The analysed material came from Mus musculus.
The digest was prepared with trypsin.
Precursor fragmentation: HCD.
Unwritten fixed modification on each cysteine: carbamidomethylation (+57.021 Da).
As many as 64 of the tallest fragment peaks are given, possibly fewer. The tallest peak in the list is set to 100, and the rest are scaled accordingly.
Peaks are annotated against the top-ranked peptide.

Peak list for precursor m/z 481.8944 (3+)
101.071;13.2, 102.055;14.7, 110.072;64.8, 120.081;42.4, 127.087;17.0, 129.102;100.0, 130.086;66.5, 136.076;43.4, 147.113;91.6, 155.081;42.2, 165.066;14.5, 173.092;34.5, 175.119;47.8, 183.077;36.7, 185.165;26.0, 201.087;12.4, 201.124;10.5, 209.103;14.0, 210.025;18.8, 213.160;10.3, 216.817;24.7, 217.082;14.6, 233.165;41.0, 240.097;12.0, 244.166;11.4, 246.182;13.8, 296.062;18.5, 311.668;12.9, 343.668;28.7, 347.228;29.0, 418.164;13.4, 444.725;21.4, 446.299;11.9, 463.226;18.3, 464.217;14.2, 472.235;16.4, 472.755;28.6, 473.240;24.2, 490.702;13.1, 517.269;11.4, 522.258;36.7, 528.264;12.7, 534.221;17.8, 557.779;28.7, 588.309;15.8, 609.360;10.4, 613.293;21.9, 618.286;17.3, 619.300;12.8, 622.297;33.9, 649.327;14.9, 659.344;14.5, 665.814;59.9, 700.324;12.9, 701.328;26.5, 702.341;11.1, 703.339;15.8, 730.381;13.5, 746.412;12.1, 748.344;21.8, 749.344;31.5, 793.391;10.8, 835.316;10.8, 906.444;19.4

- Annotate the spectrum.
  y1 +K (147.113), y2 +V (246.182), y3 +T (347.228), y4 +V (446.299), y5 +Y (609.360), y6 +H (746.412), y7 +C (906.444), y8^2 +H (522.258), y9^2 +A (557.779), y10^2 +E (622.297), y11^2 +S (665.814), b2 +[+42.0106]-AS (201.087), b7 (835.316), b7^2 (418.164), y1-18 (129.102), y1-17 (130.086), y7-18^2 (444.725), y10-18^2 (613.293), b2-18 (183.077), a2 (173.092), internal VT (201.124), internal AH (209.103), internal SE (217.082), imm(E) (102.055), imm(H) (110.072), imm(Y) (136.076)

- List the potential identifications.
  1) [+42.0106]-ASEAHCHYVTVK	0.85

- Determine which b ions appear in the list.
  b2 and b7.

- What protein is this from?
  Peroxisomal acyl-coenzyme A oxidase 1 (Acox1, Q9R0H0), residues 526 to 537; it is shared, with other genes numbering 1.

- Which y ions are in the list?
  y1, y2, y3, y4, y5, y6, y7, y8, y9, y10 and y11.